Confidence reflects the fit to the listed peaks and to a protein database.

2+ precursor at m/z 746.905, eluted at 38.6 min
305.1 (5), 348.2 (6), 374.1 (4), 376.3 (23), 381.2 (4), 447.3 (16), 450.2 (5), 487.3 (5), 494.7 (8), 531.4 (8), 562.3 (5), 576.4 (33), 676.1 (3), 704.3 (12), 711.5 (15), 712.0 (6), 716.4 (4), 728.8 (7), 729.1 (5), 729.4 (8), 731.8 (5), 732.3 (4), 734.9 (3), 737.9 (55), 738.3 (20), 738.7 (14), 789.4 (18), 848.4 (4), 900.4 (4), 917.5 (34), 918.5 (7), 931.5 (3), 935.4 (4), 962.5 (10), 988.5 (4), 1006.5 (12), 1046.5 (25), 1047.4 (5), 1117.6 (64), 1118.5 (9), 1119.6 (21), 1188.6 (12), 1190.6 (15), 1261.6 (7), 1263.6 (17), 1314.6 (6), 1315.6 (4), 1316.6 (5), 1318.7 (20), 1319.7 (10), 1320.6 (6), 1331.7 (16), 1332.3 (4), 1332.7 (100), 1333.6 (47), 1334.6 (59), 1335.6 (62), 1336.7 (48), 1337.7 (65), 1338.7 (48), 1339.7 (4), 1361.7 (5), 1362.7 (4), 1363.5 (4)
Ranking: {"[TMTpro]-AAEQGSSALAQR": "99%"}
Backbone bonds with an ion: 11 of 11; Protein match: Malonyl CoA-acyl carrier protein transacylase (KY5_7336, A0A291QLK1); Protein's organism: Streptomyces formicae
Fragment assignments:
- y3, 374.1
- y4, 487.3
- y7, 732.3
- y8, 789.4
- y9, 917.5
- y10, 1046.5
- y11, 1117.6
- b1, 376.3
- b2, 447.3
- b3, 576.4
- b4, 704.3
- b6, 848.4
- b7, 935.4
- b8, 1006.5
- b9, 1119.6
- b10, 1190.6
- b11, 1318.7
- y9-NH3, 900.4
- b8-H2O, 988.5
- a1, 348.2
- precursor-H2O^2+, 737.9
- y10 M+1, 1047.4
- y11 M+1, 1118.5
- b11 M+1, 1319.7

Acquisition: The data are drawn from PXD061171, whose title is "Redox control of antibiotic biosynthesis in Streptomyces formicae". Sample organism: Streptomyces formicae. Experimental condition: material: whole-cell biomass; medium: SFM agar; time: 5 days growth. Peptides were generated by digestion with trypsin. Note that the data were acquired on Orbitrap Eclipse with CID fragmentation. MS2 resolution: low (0.5 m/z tolerance).